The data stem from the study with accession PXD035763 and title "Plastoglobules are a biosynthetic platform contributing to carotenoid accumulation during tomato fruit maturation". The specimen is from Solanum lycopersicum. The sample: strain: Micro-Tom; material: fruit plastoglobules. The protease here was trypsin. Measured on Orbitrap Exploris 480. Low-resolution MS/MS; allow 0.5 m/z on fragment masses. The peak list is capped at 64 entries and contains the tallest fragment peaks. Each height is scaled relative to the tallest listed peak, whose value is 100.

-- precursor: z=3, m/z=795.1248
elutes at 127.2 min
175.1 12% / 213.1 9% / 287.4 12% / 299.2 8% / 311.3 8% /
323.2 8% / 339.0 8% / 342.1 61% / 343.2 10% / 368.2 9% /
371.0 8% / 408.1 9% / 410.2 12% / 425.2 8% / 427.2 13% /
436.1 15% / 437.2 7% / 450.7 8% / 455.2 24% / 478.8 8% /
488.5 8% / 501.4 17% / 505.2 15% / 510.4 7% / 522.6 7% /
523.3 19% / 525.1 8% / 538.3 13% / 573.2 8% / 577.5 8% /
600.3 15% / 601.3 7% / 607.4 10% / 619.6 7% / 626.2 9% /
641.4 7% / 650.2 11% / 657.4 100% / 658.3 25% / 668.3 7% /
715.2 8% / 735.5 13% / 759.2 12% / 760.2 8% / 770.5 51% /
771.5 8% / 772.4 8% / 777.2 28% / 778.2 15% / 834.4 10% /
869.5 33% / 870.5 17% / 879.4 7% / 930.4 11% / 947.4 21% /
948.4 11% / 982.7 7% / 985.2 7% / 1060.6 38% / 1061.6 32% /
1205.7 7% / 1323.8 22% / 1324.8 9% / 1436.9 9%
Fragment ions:
- y1, 175.1
- y5, 501.4
- y6, 600.3
- y7, 657.4
- y8, 770.5
- y9, 869.5
- y10, 982.7
- y13, 1323.8
- y14, 1436.9
- b4, 410.2
- b5, 523.3
- b7, 735.5
- b7++, 368.2
- b8, 834.4
- b9, 947.4
- b10, 1060.6
- y3-NH3, 342.1
- b5-H2O, 505.2
- y6 M+1, 601.3
- y7 M+1, 658.3
- y8 M+1, 771.5
- y9 M+1, 870.5
- b9 M+1, 948.4
- b10 M+1, 1061.6
- y13 M+1, 1324.8
Sequences that fit: {"SPPQIPDVILPEDIVLGVAAALR": "99%"}
PTMs: none
Chemical formula: C109H183N27O32
Calculated monoisotopic mass: 2382.3522 Da
Error: +0.1 ppm
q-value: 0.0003
Organism: Solanum lycopersicum
Precursor neutral mass: 2382.353 Da